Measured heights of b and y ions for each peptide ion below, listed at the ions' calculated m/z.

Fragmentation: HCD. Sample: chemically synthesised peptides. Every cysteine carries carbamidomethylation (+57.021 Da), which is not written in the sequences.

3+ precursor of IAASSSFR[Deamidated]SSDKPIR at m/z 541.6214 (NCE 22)
x=185.128 y=28 = b2, x=256.166 y=5 = b3, x=343.198 y=2 = b4, x=513.351 y=1 = y4,
x=553.801 y=2 = y9(2+), x=597.317 y=5 = y10(2+), x=640.833 y=11 = y11(2+), x=684.349 y=24 = y12(2+),
x=719.868 y=100 = y13(2+), x=755.386 y=39 = y14(2+), x=802.442 y=1 = y7

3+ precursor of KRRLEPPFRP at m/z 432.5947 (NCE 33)
x=116.071 y=25 = y1, x=221.156 y=11 = b3(2+), x=258.650 y=2 = y4(2+), x=272.172 y=4 = y2,
x=277.698 y=6 = b4(2+), x=285.203 y=1 = b2, x=307.176 y=19 = y5(2+), x=342.219 y=100 = b5(2+),
x=390.746 y=12 = b6(2+), x=419.240 y=8 = y3, x=439.272 y=9 = b7(2+), x=506.290 y=6 = y8(2+),
x=512.806 y=12 = b8(2+), x=516.293 y=49 = y4, x=613.346 y=82 = y5, x=855.472 y=3 = y7

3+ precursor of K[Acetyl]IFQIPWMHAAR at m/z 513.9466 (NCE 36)
x=175.119 y=5 = y1, x=227.630 y=4 = y4(2+), x=246.156 y=3 = y2, x=284.197 y=14 = b2,
x=293.150 y=2 = y5(2+), x=317.193 y=6 = y3, x=386.190 y=3 = y6(2+), x=431.265 y=5 = b3,
x=434.716 y=28 = y7(2+), x=454.252 y=18 = y4, x=491.258 y=3 = y8(2+), x=559.324 y=6 = b4,
x=585.293 y=25 = y5, x=628.821 y=1 = y10(2+), x=672.408 y=3 = b5, x=771.372 y=17 = y6,
x=868.425 y=100 = y7, x=981.509 y=13 = y8, x=1109.567 y=2 = y9

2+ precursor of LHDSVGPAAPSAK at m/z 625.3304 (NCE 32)
x=147.113 y=11 = y1, x=218.150 y=11 = y2, x=251.150 y=100 = b2, x=305.182 y=7 = y3,
x=366.177 y=34 = b3, x=389.198 y=2 = b8(2+), x=402.235 y=97 = y4, x=424.717 y=1 = b9(2+),
x=453.209 y=16 = b4, x=473.272 y=16 = y5, x=544.309 y=2 = y6, x=552.278 y=28 = b5,
x=568.788 y=70 = y12(2+), x=609.299 y=10 = b6, x=641.362 y=24 = y7, x=698.383 y=79 = y8,
x=777.389 y=6 = b8, x=797.452 y=15 = y9, x=848.426 y=20 = b9, x=884.484 y=32 = y10,
x=999.511 y=72 = y11, x=1032.511 y=1 = b11, x=1103.548 y=2 = b12, x=1136.569 y=1 = y12

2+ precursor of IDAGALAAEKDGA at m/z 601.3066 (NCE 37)
x=147.076 y=6 = y2, x=229.118 y=100 = b2, x=262.103 y=2 = y3, x=300.155 y=20 = b3,
x=357.177 y=15 = b4, x=390.198 y=77 = y4, x=428.214 y=29 = b5, x=519.241 y=33 = y5,
x=541.298 y=2 = b6, x=590.278 y=43 = y6, x=612.335 y=1 = b7, x=661.315 y=49 = y7,
x=774.399 y=19 = y8, x=845.436 y=5 = y9, x=902.458 y=9 = y10, x=973.495 y=8 = y11,
x=1088.522 y=8 = y12